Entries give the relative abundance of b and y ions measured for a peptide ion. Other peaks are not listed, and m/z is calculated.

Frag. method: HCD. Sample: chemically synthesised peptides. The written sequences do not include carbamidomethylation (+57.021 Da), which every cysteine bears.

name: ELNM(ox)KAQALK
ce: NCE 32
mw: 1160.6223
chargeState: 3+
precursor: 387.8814
mz: [805.46, 658.42, 530.33, 516.80, 508.27, 504.21, 460.26, 459.29, 403.23, 331.23, 329.72, 260.20, 230.15, 147.11]
RelativeIntensity: [3.8, 36.0, 59.3, 4.7, 3.7, 4.9, 20.4, 17.0, 29.3, 34.7, 11.9, 32.7, 1.8, 100.0]
ann: ["y7", "y6", "y5", "y9^2", "b9^2", "b4", "y8^2", "y4", "y7^2", "y3", "y6^2", "y2", "y4^2", "y1"]

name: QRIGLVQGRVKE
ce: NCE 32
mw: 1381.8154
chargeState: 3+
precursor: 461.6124
mz: [815.47, 795.48, 716.40, 667.42, 627.89, 618.39, 588.35, 568.36, 554.34, 549.84, 531.32, 504.81, 493.29, 464.78, 455.27, 408.24, 398.25, 398.25, 358.71, 334.22, 294.68, 285.17, 284.68, 276.16, 228.14, 148.06]
RelativeIntensity: [11.8, 1.3, 72.1, 26.0, 8.6, 40.0, 45.2, 100.0, 5.8, 1.6, 1.9, 10.7, 1.6, 1.3, 32.8, 6.6, 1.5, 1.5, 6.1, 2.1, 1.2, 3.6, 4.8, 3.8, 3.4, 17.7]
ann: ["y7", "b7", "y6", "b6", "y11^2", "b11^2", "y5", "b5", "b10^2", "y10^2", "y4", "b9^2", "y9^2", "y8^2", "b4", "y7^2", "b3", "b7^2", "y6^2", "b6^2", "y5^2", "b2", "b5^2", "y2", "b4^2", "y1"]

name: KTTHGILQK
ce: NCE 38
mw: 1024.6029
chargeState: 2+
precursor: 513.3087
mz: [897.52, 879.50, 796.47, 751.45, 230.15, 147.11]
RelativeIntensity: [64.9, 21.3, 63.8, 19.8, 100.0, 75.9]
ann: ["y8", "b8", "y7", "b7", "b2", "y1"]

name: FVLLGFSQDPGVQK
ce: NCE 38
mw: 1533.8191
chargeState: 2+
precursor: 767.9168
mz: [1175.61, 1062.52, 1005.50, 858.43, 771.40, 694.38, 643.34, 528.31, 431.26, 386.20, 374.24, 360.23, 275.17, 247.14, 147.11]
RelativeIntensity: [3.4, 9.2, 2.5, 7.2, 1.9, 2.5, 5.4, 100.0, 6.6, 1.1, 3.6, 17.2, 10.5, 84.0, 15.8]
ann: ["y11", "y10", "y9", "y8", "y7", "y13^2", "y6", "y5", "y4", "y7^2", "y3", "b3", "y2", "b2", "y1"]

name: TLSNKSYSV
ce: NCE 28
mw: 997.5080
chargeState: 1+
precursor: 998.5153
mz: [881.44, 794.40, 784.38, 697.35, 631.34, 583.31, 544.31, 416.21, 215.14]
RelativeIntensity: [43.9, 70.1, 49.6, 23.5, 100.0, 35.6, 42.7, 17.7, 21.7]
ann: ["b8", "b7", "y7", "y6", "b6", "y5", "b5", "b4", "b2"]

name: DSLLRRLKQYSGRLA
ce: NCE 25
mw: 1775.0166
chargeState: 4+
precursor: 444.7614
mz: [794.42, 666.36, 637.37, 563.00, 555.84, 554.34, 525.33, 518.30, 503.29, 491.81, 487.63, 454.26, 449.94, 427.76, 425.25, 416.26, 397.90, 397.71, 371.22, 370.90, 359.24, 333.68, 316.15, 252.15, 208.63, 203.14, 203.07]
RelativeIntensity: [0.4, 7.6, 2.0, 1.0, 9.0, 7.9, 12.1, 0.6, 35.0, 16.2, 2.8, 6.5, 0.6, 1.2, 17.0, 100.0, 0.5, 0.8, 3.2, 5.8, 0.8, 3.6, 0.3, 3.3, 0.2, 0.7, 2.7]
ann: ["y7", "y6", "b10^2", "b14^3", "b9^2", "y14^3", "y13^3", "y9^2", "y5", "b8^2", "y12^3", "b11^3", "y11^3", "b7^2", "b10^3", "y4", "y10^3", "y7^2", "b6^2", "b9^3", "y3", "y6^2", "b3", "y5^2", "y4^2", "y2", "b2"]

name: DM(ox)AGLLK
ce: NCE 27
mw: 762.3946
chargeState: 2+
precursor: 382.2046
mz: [648.37, 504.21, 501.34, 430.30, 391.13, 373.28, 334.11, 324.69, 263.07, 260.20, 147.11]
RelativeIntensity: [42.9, 5.9, 100.0, 28.5, 5.5, 4.2, 3.0, 5.2, 22.0, 23.4, 38.3]
ann: ["y6", "b5", "y5", "y4", "b4", "y3", "b3", "y6^2", "b2", "y2", "y1"]

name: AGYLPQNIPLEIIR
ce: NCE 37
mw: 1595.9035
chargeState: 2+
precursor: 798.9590
mz: [1305.79, 1192.70, 1095.65, 967.59, 853.55, 744.37, 740.47, 643.41, 596.86, 548.33, 530.33, 427.28, 405.21, 401.29, 292.13, 288.20, 175.12, 129.07]
RelativeIntensity: [1.9, 100.0, 10.5, 29.4, 13.4, 0.4, 82.5, 2.5, 3.5, 0.7, 2.7, 0.4, 1.6, 8.9, 42.7, 4.1, 11.9, 1.5]
ann: ["y11", "y10", "y9", "y8", "y7", "b7", "y6", "y5", "y10^2", "y9^2", "y4", "y7^2", "b4", "y3", "b3", "y2", "y1", "b2"]

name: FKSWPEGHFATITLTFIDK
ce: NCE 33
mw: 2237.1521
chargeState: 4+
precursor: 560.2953
mz: [1288.61, 969.46, 845.45, 837.47, 775.38, 751.88, 736.42, 701.35, 646.33, 644.81, 623.34, 594.29, 558.77, 549.28, 522.29, 485.23, 430.21, 375.22, 368.72, 363.20, 312.17, 276.17, 262.14, 261.65, 147.11]
RelativeIntensity: [1.9, 5.6, 2.3, 43.3, 2.6, 10.1, 33.3, 16.2, 1.8, 47.1, 100.0, 21.6, 7.9, 9.7, 57.5, 7.2, 9.9, 44.1, 1.3, 10.5, 31.3, 25.1, 62.8, 4.9, 26.6]
ann: ["b11", "b8", "y15^2", "y7", "b6", "b13^2", "y6", "b12^2", "b5", "b11^2", "y5", "b10^2", "b9^2", "b4", "y4", "b8^2", "b11^3", "y3", "y6^2", "b3", "y5^2", "b2", "y2", "y4^2", "y1"]

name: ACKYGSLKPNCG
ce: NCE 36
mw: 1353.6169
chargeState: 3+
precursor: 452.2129
mz: [995.46, 908.47, 832.40, 780.37, 775.38, 688.34, 667.29, 580.25, 575.26, 562.28, 560.28, 523.23, 447.17, 360.17, 350.11, 236.07, 232.08]
RelativeIntensity: [12.1, 9.9, 18.9, 15.8, 3.1, 6.5, 13.5, 8.9, 44.6, 5.1, 3.1, 19.7, 100.0, 10.1, 20.3, 64.6, 48.1]
ann: ["y9", "b8", "y8", "b7", "y7", "y6", "b6", "b5", "y5", "y10^2", "b10^2", "b4", "y4", "b3", "y3", "y2", "b2"]

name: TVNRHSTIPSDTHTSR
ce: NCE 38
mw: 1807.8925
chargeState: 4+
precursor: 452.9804
mz: [909.49, 900.42, 803.36, 796.41, 716.33, 695.36, 608.33, 601.31, 601.29, 500.26, 471.27, 450.71, 402.19, 398.71, 372.19, 363.20, 358.67, 348.18, 304.67, 301.16, 262.15, 250.63, 201.12, 175.12]
RelativeIntensity: [10.2, 61.3, 68.3, 24.3, 32.2, 9.7, 12.3, 57.9, 57.9, 42.3, 15.8, 74.0, 35.5, 23.9, 7.7, 100.0, 9.6, 26.1, 19.6, 35.1, 21.3, 44.6, 15.2, 38.5]
ann: ["b8", "y8", "y7", "b7", "y6", "b6", "b5", "y5", "y11^2", "y4", "b4", "y8^2", "y7^2", "b7^2", "y10^3", "y3", "y6^2", "b6^2", "b5^2", "y5^2", "y2", "y4^2", "b2", "y1"]

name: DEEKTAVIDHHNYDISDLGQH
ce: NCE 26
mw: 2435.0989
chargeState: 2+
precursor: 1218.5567
mz: [1780.81, 1667.73, 1663.75, 1552.70, 1550.66, 1435.63, 1389.64, 1298.58, 1275.60, 1161.52, 1161.04, 1141.02, 1138.54, 1096.52, 1076.99, 1048.48, 1047.47, 1032.00, 1001.48, 991.94, 967.95, 886.45, 884.41, 773.37, 769.38, 674.30, 656.30, 603.26, 569.27, 502.21, 454.24, 374.12, 341.16, 284.14, 156.08]
RelativeIntensity: [6.3, 11.3, 6.9, 6.4, 10.5, 36.2, 5.7, 15.6, 14.0, 38.2, 21.2, 100.0, 17.6, 13.6, 9.4, 8.0, 8.4, 14.6, 45.7, 10.4, 11.0, 15.3, 11.5, 15.4, 24.8, 8.1, 32.1, 5.1, 8.6, 3.4, 54.2, 3.9, 25.4, 5.5, 23.7]
ann: ["b15", "b14", "y14", "b13", "y13", "y12", "b12", "y11", "b11", "y10", "y20^2", "b20^2", "b10", "y19^2", "b19^2", "b18^2", "y9", "y18^2", "b9", "b17^2", "y17^2", "b8", "y8", "b7", "y7", "b6", "y6", "b5", "y5", "b4", "y4", "b3", "y3", "y2", "y1"]